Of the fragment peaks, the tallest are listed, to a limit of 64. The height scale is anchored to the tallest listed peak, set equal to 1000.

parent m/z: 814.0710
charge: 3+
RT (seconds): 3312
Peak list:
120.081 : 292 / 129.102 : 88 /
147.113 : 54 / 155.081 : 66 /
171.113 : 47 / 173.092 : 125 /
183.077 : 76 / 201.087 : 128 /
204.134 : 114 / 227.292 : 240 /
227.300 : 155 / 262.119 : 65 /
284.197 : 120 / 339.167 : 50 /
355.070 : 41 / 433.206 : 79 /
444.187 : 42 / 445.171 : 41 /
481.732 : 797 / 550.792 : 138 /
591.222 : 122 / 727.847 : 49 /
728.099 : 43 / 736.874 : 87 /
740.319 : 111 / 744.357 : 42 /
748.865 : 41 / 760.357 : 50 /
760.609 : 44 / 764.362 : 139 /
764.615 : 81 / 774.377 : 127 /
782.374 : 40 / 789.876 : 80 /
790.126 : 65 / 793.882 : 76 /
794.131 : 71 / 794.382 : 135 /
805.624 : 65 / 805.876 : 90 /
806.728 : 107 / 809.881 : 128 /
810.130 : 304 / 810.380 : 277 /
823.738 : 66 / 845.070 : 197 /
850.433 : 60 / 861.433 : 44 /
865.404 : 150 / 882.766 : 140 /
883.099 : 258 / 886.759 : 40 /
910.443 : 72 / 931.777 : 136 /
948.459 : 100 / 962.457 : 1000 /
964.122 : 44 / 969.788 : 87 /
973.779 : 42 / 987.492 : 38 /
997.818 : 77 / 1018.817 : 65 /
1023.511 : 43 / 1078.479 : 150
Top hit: GLIPSSPQNEPTASVPPESDVYR (prob. 0.60)
Fragment assignments:
962.457: y8
481.732: y8(2+)
865.404: y7
284.197: b3
433.206: y7(2+)
171.113: b2
1023.511: b10

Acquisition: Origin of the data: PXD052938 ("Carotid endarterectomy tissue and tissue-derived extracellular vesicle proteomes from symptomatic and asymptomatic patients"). The specimen is from Homo sapiens. Proteins were proteolysed with trypsin. Mass spectrometer Orbitrap Exploris 480, fragmentation HCD.